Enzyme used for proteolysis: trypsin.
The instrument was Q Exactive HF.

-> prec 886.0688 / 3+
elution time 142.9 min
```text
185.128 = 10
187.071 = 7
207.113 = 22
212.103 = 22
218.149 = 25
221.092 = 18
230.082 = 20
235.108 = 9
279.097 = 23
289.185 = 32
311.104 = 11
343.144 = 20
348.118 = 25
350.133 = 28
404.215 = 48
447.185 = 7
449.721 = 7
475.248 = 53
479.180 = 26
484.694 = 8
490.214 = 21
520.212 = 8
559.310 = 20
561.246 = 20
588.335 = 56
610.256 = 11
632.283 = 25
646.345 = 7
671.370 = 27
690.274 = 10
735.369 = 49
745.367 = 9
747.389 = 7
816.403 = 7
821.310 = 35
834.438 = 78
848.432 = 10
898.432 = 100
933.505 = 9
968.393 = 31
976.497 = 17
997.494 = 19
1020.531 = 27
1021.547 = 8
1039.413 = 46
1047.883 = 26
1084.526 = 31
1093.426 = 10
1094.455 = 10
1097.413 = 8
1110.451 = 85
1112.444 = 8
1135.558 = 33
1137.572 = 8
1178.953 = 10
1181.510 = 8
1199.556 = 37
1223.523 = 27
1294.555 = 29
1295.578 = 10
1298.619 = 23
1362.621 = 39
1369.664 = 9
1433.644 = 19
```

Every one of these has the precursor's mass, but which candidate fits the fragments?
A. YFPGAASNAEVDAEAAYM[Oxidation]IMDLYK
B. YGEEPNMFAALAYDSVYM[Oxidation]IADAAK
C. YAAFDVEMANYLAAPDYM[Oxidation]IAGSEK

Select B (YGEEPNMFAALAYDSVYM[Oxidation]IADAAK).

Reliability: almost certain
Peaks accounted for:
- int. AL, 185.13
- int. GE, 187.07
- int. AY-CO, 207.11
- int. PN, 212.10
- y2, 218.15
- b2, 221.09
- int. AY, 235.11
- int. YD, 279.10
- y3, 289.19
- int. YM[Oxidation], 311.10
- int. PNM, 343.14
- b3, 350.13
- y4, 404.22
- y8++, 449.72
- y5, 475.25
- b4, 479.18
- int. PNMF, 490.21
- int. PNMFA, 561.25
- y6, 588.34
- int. PNMFAA, 632.28
- y7-CH4SO, 671.37
- b6, 690.27
- y7, 735.37
- b7, 821.31
- y8-CH4SO, 834.44
- y8, 898.43
- y9-CH4SO, 933.51
- b8, 968.39
- y9, 997.49
- y10-CH4SO, 1020.53
- b9, 1039.41
- y10, 1084.53
- b10-NH3, 1093.43
- b10, 1110.45
- y11-CH4SO, 1135.56
- y11, 1199.56
- b11, 1223.52
- b12, 1294.56
- y12-CH4SO, 1298.62
- y12, 1362.62
- y13-CH4SO, 1369.66
- y13, 1433.64